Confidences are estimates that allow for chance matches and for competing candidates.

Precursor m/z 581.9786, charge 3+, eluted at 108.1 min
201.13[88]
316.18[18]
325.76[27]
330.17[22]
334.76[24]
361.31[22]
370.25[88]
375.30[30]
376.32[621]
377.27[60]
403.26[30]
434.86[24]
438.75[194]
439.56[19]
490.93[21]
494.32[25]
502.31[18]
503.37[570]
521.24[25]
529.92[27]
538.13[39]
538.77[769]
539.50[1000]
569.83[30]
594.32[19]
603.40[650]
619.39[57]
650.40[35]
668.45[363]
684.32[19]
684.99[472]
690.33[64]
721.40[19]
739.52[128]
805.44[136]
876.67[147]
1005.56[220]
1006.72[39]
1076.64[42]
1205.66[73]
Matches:
1. (tmt)-ELFADAEAEYK(tmt)	99%
Calculated monoisotopic mass: 1742.9133 Da
Cleavages seen: 8 of 10
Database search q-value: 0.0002
Organism: Paratrimastix pyriformis
Precursor neutral mass: 1742.914 Da
Residues the ladder does not order: E1-F3
Ions assigned: 334.76 (y3^2+), 370.25 (y4^2+), 376.32 (y1), 377.27 (y1 M+1), 403.26 (b5^2+), 434.86 (y5^2+), 438.75 (b6^2+), 494.32 (b7-18^2+), 503.37 (b7^2+), 529.92 (b8-18^2+), 538.77 (b8^2+), 539.50 (y2), 603.40 (b9^2+), 619.39 (b3), 650.40 (y3-18), 668.45 (y3), 684.99 (b10^2+), 690.33 (b4), 739.52 (y4), 805.44 (b5), 876.67 (b6), 1005.56 (b7), 1006.72 (b7 M+1), 1076.64 (b8), 1205.66 (b9)

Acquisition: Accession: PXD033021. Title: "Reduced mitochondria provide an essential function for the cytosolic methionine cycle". The biological material was derived from Paratrimastix pyriformis. Conditions of this sample: material: cells; tmt channels: differential centrifugation subcellular fractions (LOPIT). Digested with trypsin. Mass spectrometer Orbitrap Fusion, fragmentation CID. The fragment scans are low resolution (about ±0.5 m/z).